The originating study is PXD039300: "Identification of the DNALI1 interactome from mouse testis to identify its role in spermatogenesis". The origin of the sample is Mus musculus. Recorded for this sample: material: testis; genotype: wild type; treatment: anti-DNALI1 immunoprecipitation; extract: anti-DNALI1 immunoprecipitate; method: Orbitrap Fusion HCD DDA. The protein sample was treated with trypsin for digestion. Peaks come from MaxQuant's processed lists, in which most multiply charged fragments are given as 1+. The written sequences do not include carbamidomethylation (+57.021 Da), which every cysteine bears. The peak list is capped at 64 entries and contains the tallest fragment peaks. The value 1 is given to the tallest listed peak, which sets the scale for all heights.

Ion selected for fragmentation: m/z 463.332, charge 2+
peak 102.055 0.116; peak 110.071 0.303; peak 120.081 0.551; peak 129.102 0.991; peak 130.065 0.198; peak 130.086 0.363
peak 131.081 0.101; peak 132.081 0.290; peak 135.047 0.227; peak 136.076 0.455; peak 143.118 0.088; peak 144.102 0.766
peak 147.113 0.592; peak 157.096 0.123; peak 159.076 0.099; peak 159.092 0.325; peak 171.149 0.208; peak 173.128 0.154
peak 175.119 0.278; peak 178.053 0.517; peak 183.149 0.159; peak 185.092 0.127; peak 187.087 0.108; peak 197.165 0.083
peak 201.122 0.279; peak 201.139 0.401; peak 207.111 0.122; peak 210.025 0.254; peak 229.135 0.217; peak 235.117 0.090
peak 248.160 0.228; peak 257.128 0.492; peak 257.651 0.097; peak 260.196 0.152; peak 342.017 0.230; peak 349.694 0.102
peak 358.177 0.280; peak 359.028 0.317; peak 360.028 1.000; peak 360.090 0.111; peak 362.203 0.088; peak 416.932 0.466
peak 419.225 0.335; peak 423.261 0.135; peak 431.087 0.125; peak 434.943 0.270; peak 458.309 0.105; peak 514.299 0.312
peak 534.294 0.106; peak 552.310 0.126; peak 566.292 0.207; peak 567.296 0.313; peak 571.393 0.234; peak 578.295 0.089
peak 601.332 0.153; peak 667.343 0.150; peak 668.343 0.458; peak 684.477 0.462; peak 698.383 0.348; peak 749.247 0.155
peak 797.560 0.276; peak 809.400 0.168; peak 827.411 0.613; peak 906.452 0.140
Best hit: KLILLVAR, probability 90%
PTMs: none
Formula: C44H84N12O9
Theoretical neutral mass: 924.6484 Da
Intensity explained: 8%
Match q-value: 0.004
Protein match: Zinc finger MYND domain-containing protein 10 (Zmynd10, Q99ML0)
Location: 144-151
Taxon: Mus musculus
Fragment matches: y1 (175.119), y4 (458.309), y5 (571.393), y6 (684.477), y7 (797.560)